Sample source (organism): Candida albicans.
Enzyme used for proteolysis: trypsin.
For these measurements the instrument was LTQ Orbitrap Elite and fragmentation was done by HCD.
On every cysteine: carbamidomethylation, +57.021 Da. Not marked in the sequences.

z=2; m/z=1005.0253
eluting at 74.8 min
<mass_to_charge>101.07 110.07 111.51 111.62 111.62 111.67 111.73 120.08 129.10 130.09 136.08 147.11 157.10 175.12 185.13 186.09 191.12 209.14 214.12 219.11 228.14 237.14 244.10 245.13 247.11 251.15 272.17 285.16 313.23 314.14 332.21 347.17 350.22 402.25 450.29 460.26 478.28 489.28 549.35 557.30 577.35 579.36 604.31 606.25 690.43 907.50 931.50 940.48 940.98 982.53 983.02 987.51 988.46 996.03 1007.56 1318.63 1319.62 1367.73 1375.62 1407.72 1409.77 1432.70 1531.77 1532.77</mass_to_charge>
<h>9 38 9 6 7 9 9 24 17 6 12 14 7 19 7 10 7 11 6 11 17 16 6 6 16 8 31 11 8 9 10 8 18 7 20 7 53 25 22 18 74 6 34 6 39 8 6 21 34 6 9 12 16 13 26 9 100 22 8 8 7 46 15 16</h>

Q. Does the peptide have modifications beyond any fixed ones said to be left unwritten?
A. Yes, report deamidation on N14.

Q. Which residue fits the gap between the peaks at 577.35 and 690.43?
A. The observed gap, 113.08, agrees with the residue mass of leucine or isoleucine (L/I), 113.08.

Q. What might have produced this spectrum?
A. VGAIHVIPSTVESN[Deamidated]DSLNR
Confidence: 95%

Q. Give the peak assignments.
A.
175.12	y1
402.25	y3
489.28	y4
604.31	y5
1319.62	y12
1432.70	y13
1531.77	y14
157.10	b2
228.14	b3
478.28	b5
577.35	b6
690.43	b7
129.10	a2
450.29	a5
549.35	a6
996.03	precursor-18(2+)
185.13	int(AI)
209.14	int(HV-28)
237.14	int(HV)
251.15	int(IH)
350.22	int(IHV)
110.07	imm(H)
1532.77	y14 13C

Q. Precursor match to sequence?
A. By calculation the m/z is 1005.0185, which means an error of +6.7 ppm.